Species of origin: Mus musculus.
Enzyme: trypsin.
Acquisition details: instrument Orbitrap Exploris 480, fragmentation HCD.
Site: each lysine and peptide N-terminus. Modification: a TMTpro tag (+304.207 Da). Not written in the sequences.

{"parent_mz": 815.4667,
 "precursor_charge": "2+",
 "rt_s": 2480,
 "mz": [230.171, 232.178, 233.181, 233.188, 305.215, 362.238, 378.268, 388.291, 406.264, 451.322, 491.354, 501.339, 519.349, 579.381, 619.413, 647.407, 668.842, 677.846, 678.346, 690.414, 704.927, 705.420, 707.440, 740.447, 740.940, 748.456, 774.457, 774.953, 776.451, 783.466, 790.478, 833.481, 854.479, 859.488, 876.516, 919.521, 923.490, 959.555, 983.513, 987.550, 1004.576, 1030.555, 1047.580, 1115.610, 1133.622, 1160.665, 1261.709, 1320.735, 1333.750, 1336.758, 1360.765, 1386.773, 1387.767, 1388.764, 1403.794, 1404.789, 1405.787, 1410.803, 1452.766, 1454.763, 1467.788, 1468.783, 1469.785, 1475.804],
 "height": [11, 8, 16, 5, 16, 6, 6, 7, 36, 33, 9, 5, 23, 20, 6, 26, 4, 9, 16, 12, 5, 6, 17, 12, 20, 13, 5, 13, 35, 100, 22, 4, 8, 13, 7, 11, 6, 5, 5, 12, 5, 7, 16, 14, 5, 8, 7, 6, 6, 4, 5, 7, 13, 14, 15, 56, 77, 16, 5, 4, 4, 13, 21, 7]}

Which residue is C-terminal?
K (lysine).

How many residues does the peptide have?
8 residues in total.

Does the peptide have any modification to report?
Yes, it carries oxidation on M5.

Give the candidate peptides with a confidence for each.
  TIQEM(ox)QQK (confidence 0.99)

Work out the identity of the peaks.
m/z 305.22: whole tag
m/z 378.27: a1
m/z 406.26: b1
m/z 451.32: y1
m/z 491.35: a2
m/z 501.34: b2-H2O
m/z 519.35: b2
m/z 579.38: y2
m/z 619.41: a3
m/z 647.41: b3
m/z 690.41: y3-NH3
m/z 707.44: y3
m/z 748.46: a4
m/z 776.45: b4
m/z 783.47: parent-CH4SO++
m/z 790.48: y4-CH4SO
m/z 854.48: y4
m/z 859.49: b5-CH4SO
m/z 919.52: y5-CH4SO
m/z 923.49: b5
m/z 983.51: y5
m/z 987.55: b6-CH4SO
m/z 1047.58: y6-CH4SO
m/z 1115.61: b7-CH4SO
m/z 1160.67: y7-CH4SO

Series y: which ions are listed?
y1, y2, y3, y4 and y5.

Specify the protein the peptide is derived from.
Alpha-actinin-4 (Actn4, P57780), residues 325 to 332.

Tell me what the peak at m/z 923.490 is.
The annotation at m/z 923.490 is b5, which stands for the first 5 residues (TIQEM), charge 1+.

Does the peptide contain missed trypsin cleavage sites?
Count: 0.